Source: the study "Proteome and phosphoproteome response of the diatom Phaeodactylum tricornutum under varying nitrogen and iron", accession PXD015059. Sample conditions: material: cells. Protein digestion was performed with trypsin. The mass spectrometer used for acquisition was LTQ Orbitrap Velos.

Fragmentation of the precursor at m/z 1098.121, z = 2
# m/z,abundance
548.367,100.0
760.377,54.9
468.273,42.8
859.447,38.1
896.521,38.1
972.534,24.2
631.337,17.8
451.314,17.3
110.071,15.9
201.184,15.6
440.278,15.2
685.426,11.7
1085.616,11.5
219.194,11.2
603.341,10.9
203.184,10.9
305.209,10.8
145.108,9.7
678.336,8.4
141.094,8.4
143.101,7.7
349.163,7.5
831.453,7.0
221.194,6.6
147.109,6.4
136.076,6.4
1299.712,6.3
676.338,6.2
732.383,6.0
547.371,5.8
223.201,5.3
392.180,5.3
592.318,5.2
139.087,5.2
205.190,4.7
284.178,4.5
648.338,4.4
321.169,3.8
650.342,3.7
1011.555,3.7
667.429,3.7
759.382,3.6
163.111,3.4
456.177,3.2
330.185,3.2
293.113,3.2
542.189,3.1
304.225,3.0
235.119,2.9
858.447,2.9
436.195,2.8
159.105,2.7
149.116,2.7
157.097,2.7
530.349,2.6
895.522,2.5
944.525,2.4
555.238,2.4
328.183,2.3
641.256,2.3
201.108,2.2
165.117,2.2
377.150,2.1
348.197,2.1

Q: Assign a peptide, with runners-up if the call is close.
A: (+304.21)-YYEVILVDPNHPK(+304.21)
Conf.: 0.99

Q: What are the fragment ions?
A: imm H = 110.071 | imm Y = 136.076 | int HP = 235.119 | int YE = 293.113 | cleaved tag = 305.209 | int LVD = 328.183 | int PNH = 349.163 | int YEV = 392.180 | a1 = 440.278 | y1 = 451.314 | b1 = 468.273 | y2 = 548.367 | a2 = 603.341 | b2 = 631.337 | y3 = 685.426 | a3 = 732.383 | b3 = 760.377 | a4 = 831.453 | b4 = 859.447 | y5 = 896.521 | b5 = 972.534 | y6 = 1011.555 | b6 = 1085.616 | b8 = 1299.712